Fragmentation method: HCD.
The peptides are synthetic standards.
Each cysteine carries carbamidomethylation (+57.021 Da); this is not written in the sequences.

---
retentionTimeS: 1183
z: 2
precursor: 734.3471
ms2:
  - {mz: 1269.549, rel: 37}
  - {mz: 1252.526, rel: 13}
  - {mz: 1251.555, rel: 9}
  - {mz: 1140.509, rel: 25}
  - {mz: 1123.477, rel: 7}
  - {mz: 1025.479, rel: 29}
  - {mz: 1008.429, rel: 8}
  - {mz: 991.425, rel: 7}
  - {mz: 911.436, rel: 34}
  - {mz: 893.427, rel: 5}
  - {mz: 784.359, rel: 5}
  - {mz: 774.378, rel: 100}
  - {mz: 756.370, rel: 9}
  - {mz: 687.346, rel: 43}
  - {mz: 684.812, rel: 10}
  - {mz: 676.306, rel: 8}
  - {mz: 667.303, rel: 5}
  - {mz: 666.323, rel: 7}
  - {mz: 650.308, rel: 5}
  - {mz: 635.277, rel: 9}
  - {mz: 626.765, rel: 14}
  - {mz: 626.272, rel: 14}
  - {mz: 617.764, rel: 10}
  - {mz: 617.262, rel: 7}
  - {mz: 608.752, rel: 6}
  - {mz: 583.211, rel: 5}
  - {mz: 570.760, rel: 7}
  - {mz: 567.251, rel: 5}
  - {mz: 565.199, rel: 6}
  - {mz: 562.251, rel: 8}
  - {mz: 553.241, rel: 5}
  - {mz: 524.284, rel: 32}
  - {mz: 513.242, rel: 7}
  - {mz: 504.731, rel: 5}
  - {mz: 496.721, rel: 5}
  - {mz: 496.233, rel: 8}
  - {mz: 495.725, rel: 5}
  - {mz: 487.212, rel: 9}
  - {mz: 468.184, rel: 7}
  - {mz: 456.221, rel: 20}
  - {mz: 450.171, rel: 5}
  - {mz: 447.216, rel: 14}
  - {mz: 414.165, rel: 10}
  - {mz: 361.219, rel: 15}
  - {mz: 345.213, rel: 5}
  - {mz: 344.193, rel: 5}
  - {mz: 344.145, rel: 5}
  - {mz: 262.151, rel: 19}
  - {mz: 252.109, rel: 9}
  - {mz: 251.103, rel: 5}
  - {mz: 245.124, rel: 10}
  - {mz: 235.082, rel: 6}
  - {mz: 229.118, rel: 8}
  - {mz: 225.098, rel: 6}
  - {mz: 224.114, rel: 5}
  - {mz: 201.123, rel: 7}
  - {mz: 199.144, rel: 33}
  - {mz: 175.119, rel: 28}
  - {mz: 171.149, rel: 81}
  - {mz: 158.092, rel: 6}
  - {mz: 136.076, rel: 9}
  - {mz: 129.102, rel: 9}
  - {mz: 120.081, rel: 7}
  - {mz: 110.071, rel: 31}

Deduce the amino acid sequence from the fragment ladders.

The precursor is at m/z 734.3471, its charge is 2+, and its neutral mass is 1466.680 Da.

Starting from water plus a proton (19.018), the y series reads from the C-terminus:
y1 175.119: +156.101 = R
y2 262.151: +87.032 = S
y3 361.219: +99.068 = V
y4 524.284: +163.065 = Y
y5 687.346: +163.062 = Y
y6 774.378: +87.032 = S
y7 911.436: +137.058 = H
y8 1025.479: +114.043 = N
y9 1140.509: +115.030 = D
y10 1269.549: +129.040 = E
Remainder from the last y ion to MH+: 198.14 = perhaps V + V

So far the sequence reads {198.14}EDNHSYYVSR, with masses in place of the unread parts.

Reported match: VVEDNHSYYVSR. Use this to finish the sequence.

198.14 Da is VV, whose residues add up to 198.137.
Whole peptide: calculated 1466.679 Da, measured 1466.680.

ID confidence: near certain
Peak annotations:
110.071	imm. H
136.076	imm. Y
158.092	y(1)-NH3
171.149	a(2)
175.119	y(1)
199.144	b(2)
201.123	internal VE-CO
224.114	internal NH-CO
225.098	internal HS
229.118	internal VE
245.124	y(2)-NH3
251.103	internal SY
252.109	internal NH
262.151	y(2)
344.145	internal VED
344.193	y(3)-NH3
361.219	y(3)
414.165	internal SYY
447.216	y(7)-H2O^2
456.221	y(7)^2
504.731	y(8)-NH3^2
513.242	y(8)^2
524.284	y(4)
570.760	y(9)^2
626.272	y(10)-H2O^2
626.765	y(10)-NH3^2
635.277	y(10)^2
676.306	b(6)-H2O
684.812	y(11)^2
687.346	y(5)
756.370	y(6)-H2O
774.378	y(6)
893.427	y(7)-H2O
911.436	y(7)
1025.479	y(8)
1123.477	y(9)-NH3
1140.509	y(9)
1252.526	y(10)-NH3
1269.549	y(10)